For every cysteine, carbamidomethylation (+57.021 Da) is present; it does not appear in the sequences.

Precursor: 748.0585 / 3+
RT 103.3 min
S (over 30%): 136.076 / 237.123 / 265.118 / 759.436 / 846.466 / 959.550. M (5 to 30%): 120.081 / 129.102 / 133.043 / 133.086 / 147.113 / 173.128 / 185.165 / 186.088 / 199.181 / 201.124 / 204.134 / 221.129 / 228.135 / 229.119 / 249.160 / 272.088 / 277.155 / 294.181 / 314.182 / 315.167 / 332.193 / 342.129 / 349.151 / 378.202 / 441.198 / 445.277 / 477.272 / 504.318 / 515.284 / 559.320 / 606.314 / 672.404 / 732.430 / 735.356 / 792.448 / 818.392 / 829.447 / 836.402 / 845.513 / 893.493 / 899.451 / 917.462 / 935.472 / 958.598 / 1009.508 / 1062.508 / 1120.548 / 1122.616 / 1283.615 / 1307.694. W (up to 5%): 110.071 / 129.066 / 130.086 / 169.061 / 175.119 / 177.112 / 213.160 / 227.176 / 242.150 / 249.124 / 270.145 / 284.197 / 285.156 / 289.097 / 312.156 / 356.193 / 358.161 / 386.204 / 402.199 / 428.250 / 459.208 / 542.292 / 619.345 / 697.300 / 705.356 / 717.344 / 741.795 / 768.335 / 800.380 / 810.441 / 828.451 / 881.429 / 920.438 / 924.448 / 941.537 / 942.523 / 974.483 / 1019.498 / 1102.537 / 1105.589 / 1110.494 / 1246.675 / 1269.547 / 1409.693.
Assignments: y1-18 (129.10), y1-17 (130.09), Imm-Y (136.08), y1 (147.11), internal TV-28 (173.13), internal IV-28 (185.17), internal GQ (186.09), internal TV (201.12), y2 (204.13), internal IV (213.16), internal IN (228.14), internal VE (229.12), a2 (237.12), internal LQ (242.15), internal YI-28 (249.16), b2 (265.12), internal YI (277.16), internal VGQ (285.16), y3-18 (314.18), y3-17 (315.17), y3 (332.19), internal GQY (349.15), internal NLQ (356.19), internal VEE (358.16), b3 (378.20), internal TVGQ (386.20), internal SSIN (402.20), y4-17 (428.25), y4 (445.28), internal VEET (459.21), b4 (477.27), y5-17 (542.29), y5 (559.32), b5 (606.31), y6 (672.40), b6-18 (717.34), b6 (735.36), y7 (759.44), b7-18 (818.39), y8-18 (828.45), y8-17 (829.45), b7 (836.40), y8 (846.47), b8-18 (917.46), b8 (935.47), y9-18 (941.54), y9-17 (942.52), y9 (959.55), b9-18 (974.48), b10-18 (1102.54), y10-17 (1105.59), b10 (1120.55), y10 (1122.62), b11 (1283.62), y12 (1307.69)
Putative peptide: TYIVEETVGQYLSSINLQGK - confident
PTMs: none; Chemical formula: C100H160N24O34; Monoisotopic mass: 2241.1529 Da; Error: +0.4 ppm; Explained intensity: 74%; Protein: Protein odr-4 homolog (Odr4, Q4PJX1); Protein's organism: Mus musculus; Measured neutral mass: 2241.154 Da; Stretches of unproven order: T1-Y2, G9-Q10

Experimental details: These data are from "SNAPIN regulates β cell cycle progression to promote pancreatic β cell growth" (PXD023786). The sample material stems from Mus musculus. Sample conditions: strain: Min6; material: pancreatic beta cell line cells; treatment: anti-Flag pull-down; extract: Flag immunoprecipitation eluate. enzyme=trypsin. Fragmentation by HCD; spectra measured on Orbitrap Fusion Lumos.